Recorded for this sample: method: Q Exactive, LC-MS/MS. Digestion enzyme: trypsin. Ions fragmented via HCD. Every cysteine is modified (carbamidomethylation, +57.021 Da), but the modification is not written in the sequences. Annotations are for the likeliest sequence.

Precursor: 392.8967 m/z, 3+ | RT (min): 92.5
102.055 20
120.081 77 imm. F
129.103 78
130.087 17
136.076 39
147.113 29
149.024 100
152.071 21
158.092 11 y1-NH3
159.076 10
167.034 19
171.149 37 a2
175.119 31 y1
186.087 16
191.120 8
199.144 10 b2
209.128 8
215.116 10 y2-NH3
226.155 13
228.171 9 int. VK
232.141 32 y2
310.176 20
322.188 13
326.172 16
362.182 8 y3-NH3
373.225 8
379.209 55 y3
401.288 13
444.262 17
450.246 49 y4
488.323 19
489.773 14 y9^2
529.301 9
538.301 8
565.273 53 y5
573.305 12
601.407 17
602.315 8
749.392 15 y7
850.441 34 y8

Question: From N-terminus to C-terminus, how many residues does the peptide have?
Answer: Number of residues: 11.

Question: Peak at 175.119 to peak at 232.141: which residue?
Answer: The observed gap, 57.022, agrees with the residue mass of glycine (G), 57.021.

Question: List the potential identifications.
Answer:
#1 VVKTALDAFGR, probability 0.99

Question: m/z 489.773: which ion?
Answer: What appears at m/z 489.773 is y9^2, namely the last 9 residues (KTALDAFGR), charge 2+.

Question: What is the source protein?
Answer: Peroxisomal multifunctional enzyme type 2 (HSD17B4, P51659), residues 82 to 92.